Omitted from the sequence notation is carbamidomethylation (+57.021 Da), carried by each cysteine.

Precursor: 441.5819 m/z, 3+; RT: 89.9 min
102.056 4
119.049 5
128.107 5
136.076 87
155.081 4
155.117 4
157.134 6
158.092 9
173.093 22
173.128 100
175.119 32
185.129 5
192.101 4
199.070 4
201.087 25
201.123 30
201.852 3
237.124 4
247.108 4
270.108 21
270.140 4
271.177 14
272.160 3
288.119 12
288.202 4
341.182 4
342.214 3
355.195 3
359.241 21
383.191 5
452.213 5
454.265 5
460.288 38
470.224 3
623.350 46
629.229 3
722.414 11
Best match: SIAESIVYTALR - 99%
Modified residues: none; Formula: C59H99N15O19; Precursor error: -0.2 ppm; Intensity explained: 90%; Bond coverage: 8 of 11; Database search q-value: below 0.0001; Stretches of unproven order: S1-I2, E4-I6
Ions assigned: 102.06 (imm(E)) | 136.08 (imm(Y)) | 155.08 (int. TA-H2O) | 157.13 (int. IA-CO) | 158.09 (y1-NH3) | 173.09 (int. TA) | 173.13 (a2) | 175.12 (y1) | 185.13 (int. IA) | 201.09 (int. AE) | 201.12 (b2) | 270.11 (int. AES-H2O) | 271.18 (y2-NH3) | 272.16 (b3) | 288.12 (int. AES) | 288.20 (y2) | 342.21 (y3-NH3) | 359.24 (y3) | 383.19 (b4-H2O) | 460.29 (y4) | 470.22 (b5-H2O) | 623.35 (y5) | 722.41 (y6)

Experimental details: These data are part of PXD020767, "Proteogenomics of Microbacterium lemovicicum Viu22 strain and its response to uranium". Source organism: Microbacterium sp. LEw-1055. Proteins separated by SDS-PAGE, bands sliced and digested with trypsin; peptides analysed by nanoLC-MS/MS on a Q Exactive HF with a 180-min gradient. Sample conditions: strain: Viu22. The sample was digested using trypsin. Analysis was carried out on Q Exactive HF.